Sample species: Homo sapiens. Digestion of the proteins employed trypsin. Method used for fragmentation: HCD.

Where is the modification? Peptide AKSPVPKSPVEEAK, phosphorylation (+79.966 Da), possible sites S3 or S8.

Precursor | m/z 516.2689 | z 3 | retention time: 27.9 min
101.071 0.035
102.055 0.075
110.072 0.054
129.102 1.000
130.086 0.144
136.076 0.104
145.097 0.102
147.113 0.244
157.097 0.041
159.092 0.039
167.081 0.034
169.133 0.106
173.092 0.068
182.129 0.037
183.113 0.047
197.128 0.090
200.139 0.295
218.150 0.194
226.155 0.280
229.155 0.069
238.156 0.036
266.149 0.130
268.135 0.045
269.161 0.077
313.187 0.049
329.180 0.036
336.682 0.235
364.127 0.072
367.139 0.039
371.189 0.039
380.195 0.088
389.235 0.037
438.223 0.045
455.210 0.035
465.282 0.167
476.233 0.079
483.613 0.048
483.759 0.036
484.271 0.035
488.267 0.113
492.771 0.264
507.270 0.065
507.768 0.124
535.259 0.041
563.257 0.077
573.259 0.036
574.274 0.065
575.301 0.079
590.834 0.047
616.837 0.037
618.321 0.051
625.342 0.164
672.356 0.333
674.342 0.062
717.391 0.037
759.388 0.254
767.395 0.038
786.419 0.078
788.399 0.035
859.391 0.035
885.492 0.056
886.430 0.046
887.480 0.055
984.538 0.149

Result: site S3, AKS(+79.97)PVPKSPVEEAK. A fit to y9 2+ at 492.771, y7 at 759.388 and y9 at 984.538 is obtained with S3 and not with S8.

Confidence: 99%
Assignments: {"102.055": "Imm-E", "129.102": "y1-H2O", "130.086": "y1-NH3", "147.113": "y1", "169.133": "internal PV-CO", "182.129": "b2-H2O", "183.113": "b2-NH3", "197.128": "internal PV", "200.139": "b2", "218.150": "y2", "226.155": "internal PK", "269.161": "b3-H3PO4", "313.187": "internal PKS", "329.180": "y3-H2O", "336.682": "y6 2+", "364.127": "internal S(+79.97)PV", "367.139": "b3", "371.189": "y7-H2O 2+", "380.195": "y7 2+", "389.235": "b8-H3PO4 2+", "438.223": "b8 2+", "455.210": "internal PVEE", "465.282": "b5-H3PO4", "476.233": "y4", "483.613": "prec-H3PO4 3+", "483.759": "y9-H2O 2+", "492.771": "y9 2+", "563.257": "b5", "575.301": "y5", "590.834": "y11 2+", "625.342": "y12-H3PO4 2+", "672.356": "y6", "674.342": "y12 2+", "759.388": "y7", "788.399": "b7", "887.480": "y8", "984.538": "y9"}